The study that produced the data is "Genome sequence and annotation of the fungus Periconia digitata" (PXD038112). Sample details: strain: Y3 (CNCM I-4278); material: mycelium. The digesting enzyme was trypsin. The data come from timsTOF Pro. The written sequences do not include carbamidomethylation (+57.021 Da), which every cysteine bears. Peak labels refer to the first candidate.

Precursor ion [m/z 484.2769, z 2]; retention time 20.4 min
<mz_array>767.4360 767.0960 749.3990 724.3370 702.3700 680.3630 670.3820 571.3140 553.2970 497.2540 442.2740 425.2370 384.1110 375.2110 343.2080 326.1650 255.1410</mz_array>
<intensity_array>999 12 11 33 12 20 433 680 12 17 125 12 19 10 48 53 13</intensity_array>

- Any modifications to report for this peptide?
  No, none to report.

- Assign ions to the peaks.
  255.1410 [y2-NH3] | 343.2080 [y3] | 375.2110 [y7-H2O 2+] | 425.2370 [internal PVEV] | 442.2740 [y4] | 571.3140 [y5] | 670.3820 [y6] | 767.4360 [y7]

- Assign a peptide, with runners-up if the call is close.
  SLPVEVAPR [very strong, 99%]

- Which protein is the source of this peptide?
  NAD-dependent epimerase/dehydratase domain-containing protein (PDIGIT_LOCUS1920, A0A9W4XKY6), residues 371 to 379.

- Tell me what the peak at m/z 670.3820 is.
  The identity of the m/z 670.3820 peak is y6: the last 6 residues (VEVAPR), charge 1+.